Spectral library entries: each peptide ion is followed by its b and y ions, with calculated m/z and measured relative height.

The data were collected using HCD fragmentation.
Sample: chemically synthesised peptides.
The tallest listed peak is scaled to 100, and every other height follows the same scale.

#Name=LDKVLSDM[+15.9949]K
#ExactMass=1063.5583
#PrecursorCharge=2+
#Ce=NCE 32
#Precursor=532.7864
m/z, INTENSITY, Annotation
147.113, 37, y1+
229.118, 21, b2+
294.148, 81, y2+
357.213, 27, b3+
409.175, 12, y3+
418.731, 78, y7++
456.282, 69, b4+
476.244, 43, y8++
496.207, 51, y4+
569.366, 19, b5+
609.291, 100, y5+
708.360, 73, y6+
771.425, 22, b7+
836.455, 23, y7+
951.482, 19, y8+

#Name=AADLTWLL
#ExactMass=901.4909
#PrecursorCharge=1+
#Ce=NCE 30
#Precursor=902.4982
m/z, INTENSITY, Annotation
143.081, 13, b2+
245.186, 15, y2+
258.108, 100, b3+
371.193, 42, b4+
431.265, 7, y3+
472.240, 71, b5+
658.320, 29, b6+
771.404, 8, b7+

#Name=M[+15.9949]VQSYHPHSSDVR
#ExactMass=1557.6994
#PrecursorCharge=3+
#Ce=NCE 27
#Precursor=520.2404
m/z, INTENSITY, Annotation
175.119, 2, y1+
247.111, 23, b2+
274.187, 100, y2+
350.672, 3, y6++
375.170, 15, b3+
399.199, 31, y7++
462.202, 3, b4+
467.728, 9, y8++
476.246, 2, y4+
498.721, 1, b8++
549.260, 8, y9++
563.278, 8, y5+
592.776, 51, y10++
625.265, 2, b5+
643.267, 37, b11++
656.805, 88, y11++
700.337, 4, y6+
706.339, 18, y12++
762.324, 7, b6+
797.390, 21, y7+
934.449, 1, y8+

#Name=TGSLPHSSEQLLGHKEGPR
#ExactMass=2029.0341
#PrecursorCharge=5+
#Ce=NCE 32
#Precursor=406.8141
m/z, INTENSITY, Annotation
159.076, 30, b2+
175.119, 9, y1+
246.108, 18, b3+
272.172, 5, y2+
293.669, 3, y5++
297.156, 1, b6++
298.503, 3, y8+++
329.193, 55, y3+
359.193, 3, b4+
362.198, 66, y6++
384.188, 5, b8++
390.709, 100, y7++
447.251, 87, y8++
448.709, 10, b9++
458.236, 68, y4+
503.793, 20, y9++
512.738, 3, b10++
525.606, 10, y14+++
557.957, 6, y15+++
586.331, 96, y5+
593.304, 4, b6+
675.860, 3, y12++
680.336, 1, b7+
719.376, 10, y13++
723.390, 13, y6+
767.368, 4, b8+
780.411, 31, y7+
787.905, 3, y14++
893.495, 7, y8+
896.411, 11, b9+
1024.469, 5, b10+

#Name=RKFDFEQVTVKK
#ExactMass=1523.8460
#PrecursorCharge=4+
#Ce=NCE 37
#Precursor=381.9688
m/z, INTENSITY, Annotation
147.113, 40, y1+
216.640, 4, b3++
274.153, 23, b4++
275.208, 70, y2+
285.203, 18, b2+
347.687, 31, b5++
374.276, 19, y3+
412.208, 21, b6++
432.272, 21, b3+
475.324, 40, y4+
476.238, 8, b7++
547.299, 100, b4+
574.392, 5, y5+
694.367, 25, b5+
823.410, 32, b6+
951.468, 6, b7+